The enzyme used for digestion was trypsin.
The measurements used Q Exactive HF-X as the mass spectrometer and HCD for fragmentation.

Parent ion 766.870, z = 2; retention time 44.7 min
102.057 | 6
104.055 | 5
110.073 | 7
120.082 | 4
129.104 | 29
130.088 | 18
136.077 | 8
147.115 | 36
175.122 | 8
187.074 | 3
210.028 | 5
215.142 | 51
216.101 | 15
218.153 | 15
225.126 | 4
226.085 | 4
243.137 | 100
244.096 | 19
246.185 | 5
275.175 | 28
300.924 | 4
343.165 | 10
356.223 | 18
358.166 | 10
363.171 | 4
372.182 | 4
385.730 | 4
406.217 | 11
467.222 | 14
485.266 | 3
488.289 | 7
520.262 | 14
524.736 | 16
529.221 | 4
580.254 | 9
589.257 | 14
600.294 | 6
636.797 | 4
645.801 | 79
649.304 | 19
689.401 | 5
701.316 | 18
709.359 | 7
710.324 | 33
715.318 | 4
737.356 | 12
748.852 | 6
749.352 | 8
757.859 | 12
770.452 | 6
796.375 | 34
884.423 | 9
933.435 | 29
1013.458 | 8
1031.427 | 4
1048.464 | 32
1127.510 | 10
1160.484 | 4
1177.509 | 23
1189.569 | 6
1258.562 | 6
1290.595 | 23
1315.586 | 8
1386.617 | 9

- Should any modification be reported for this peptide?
  No.

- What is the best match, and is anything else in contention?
  IELEDHFENMGAK (confident, 99%)

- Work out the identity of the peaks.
  147.115 y1 +K, 218.153 y2 +A, 275.175 y3 +G, 406.217 y4 +M, 520.262 y5 +N, 649.304 y6 +E, 796.375 y7 +F, 933.435 y8 +H, 467.222 y8++, 1048.464 y9 +D, 524.736 y9++, 1177.509 y10 +E, 589.257 y10++, 1290.595 y11 +L, 645.801 y11++, 710.324 y12++ +E, 243.137 b2 +IE, 356.223 b3 +L, 485.266 b4 +E, 600.294 b5 +D, 737.356 b6 +H, 884.423 b7 +F, 1127.510 b9 +EN, 1258.562 b10 +M, 1315.586 b11 +G, 1386.617 b12 +A, 129.104 y1-H2O, 130.088 y1-NH3, 1160.484 y10-NH3, 580.254 y10-H2O++, 636.797 y11-H2O++, 701.316 y12-H2O++, 225.126 b2-H2O, 215.142 a2, 709.359 a6, 757.859 precursor-H2O++, 216.101 internal EN-CO, 226.085 internal EN-H2O, 244.096 internal EN, 358.166 internal LED, 372.182 internal ELE, 102.057 imm E, 104.055 imm M, 110.073 imm H, 120.082 imm F

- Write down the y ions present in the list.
  y1, y2, y3, y4, y5, y6, y7, y8, y9, y10, y11 and y12.

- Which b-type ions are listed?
  b2, b3, b4, b5, b6, b7, b9, b10, b11 and b12.